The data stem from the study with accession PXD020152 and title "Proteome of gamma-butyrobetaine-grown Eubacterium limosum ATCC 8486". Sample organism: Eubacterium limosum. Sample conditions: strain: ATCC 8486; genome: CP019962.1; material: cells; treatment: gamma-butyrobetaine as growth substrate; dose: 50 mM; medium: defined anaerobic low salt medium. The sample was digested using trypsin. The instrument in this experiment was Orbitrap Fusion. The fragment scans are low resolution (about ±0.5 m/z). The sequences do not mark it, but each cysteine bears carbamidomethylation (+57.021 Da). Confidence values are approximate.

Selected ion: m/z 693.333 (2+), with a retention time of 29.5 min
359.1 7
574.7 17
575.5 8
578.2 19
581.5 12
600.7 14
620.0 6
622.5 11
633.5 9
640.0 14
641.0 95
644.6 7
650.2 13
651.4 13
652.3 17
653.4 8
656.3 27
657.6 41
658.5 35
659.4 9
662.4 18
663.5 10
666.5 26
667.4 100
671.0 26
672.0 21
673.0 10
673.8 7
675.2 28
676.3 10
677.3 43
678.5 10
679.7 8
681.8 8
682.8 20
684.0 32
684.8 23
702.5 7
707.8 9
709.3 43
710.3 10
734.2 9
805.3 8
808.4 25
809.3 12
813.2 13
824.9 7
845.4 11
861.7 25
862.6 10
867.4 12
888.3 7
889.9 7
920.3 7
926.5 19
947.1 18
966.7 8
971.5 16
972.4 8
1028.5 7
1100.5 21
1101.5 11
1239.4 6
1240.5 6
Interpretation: DAVEYVGADAFTK
Est. probability: 99%
Molecular formula: C62H92N14O22; Intensity explained: 27%; Bond coverage: 8 of 12; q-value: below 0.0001; Order taken from the database: D1-V3, A10-T12
Ion assignments: 578.2 [b5], 652.3 [y6], 653.4 [y6 M+1], 677.3 [b6], 678.5 [b6 M+1], 684.0 [precursor-H2O++], 709.3 [y7], 710.3 [y7 M+1], 734.2 [b7], 805.3 [b8], 808.4 [y8], 809.3 [y8 M+1], 920.3 [b9], 971.5 [y9], 972.4 [y9 M+1], 1100.5 [y10], 1101.5 [y10 M+1], 1239.4 [b12]